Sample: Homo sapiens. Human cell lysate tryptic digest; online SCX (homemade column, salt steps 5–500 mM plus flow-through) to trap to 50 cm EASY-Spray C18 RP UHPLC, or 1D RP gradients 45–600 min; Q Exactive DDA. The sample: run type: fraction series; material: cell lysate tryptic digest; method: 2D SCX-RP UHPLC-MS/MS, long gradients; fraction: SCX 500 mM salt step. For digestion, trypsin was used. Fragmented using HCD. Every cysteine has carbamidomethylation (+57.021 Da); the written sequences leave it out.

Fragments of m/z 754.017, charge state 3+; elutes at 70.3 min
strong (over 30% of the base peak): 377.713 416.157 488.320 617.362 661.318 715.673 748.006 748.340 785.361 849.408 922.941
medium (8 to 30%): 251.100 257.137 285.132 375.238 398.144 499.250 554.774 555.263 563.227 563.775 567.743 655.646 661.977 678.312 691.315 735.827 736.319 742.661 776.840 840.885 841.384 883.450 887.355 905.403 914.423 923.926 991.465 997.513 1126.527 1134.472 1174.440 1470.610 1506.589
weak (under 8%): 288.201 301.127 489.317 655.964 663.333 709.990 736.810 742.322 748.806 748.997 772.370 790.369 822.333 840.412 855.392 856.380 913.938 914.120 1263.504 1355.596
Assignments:
- b3, 416.157
- y14++, 849.408
- y15++, 922.941
- y5, 617.362
- precursor-NH3+++, 748.340
- y4, 488.320
- y6++, 377.713
- y13++, 785.361
- precursor-H2O+++, 748.006
- y12++, 735.827
- b3-H2O, 398.144
- y8, 997.513
- y3, 375.238
- b4, 563.227
- y9-H2O++, 554.774
- y11++, 678.312
- y7, 883.450
- y14-NH3++ iso1, 841.384
- y15-NH3++, 914.423
- y9++, 563.775
- a2, 251.100
- internal HF, 285.132
- b5, 691.315
- y14-NH3++, 840.885
- y9-NH3++, 555.263
- b12, 1506.589
- b7, 905.403
- y8++, 499.250
- internal HF-CO, 257.137
- b9, 1134.472
- b9++, 567.743
- y13-NH3++, 776.840
- y12, 1470.610
- y16++, 991.465
- y9, 1126.527
- b6-H2O, 772.370
- internal YH, 301.127
- b6, 790.369
- y2, 288.201
- y14-H2O++, 840.412
- y11, 1355.596
- b10, 1263.504
- b13++, 822.333
- y15-H2O++, 913.938
Likeliest peptide: DYHFKVDNDENEHQ[Deamidated]LSLR
Conf.: secure, 99%
Modifications: deamidation on Q14; Formula: C97H142N28O35; Monoisotopic mass: 2259.0192 Da; Explained intensity: 78%; Bond coverage: 14 of 17; From protein: Nucleophosmin (NPM1, P06748); Organism: Homo sapiens; Precursor neutral mass: 2259.029 Da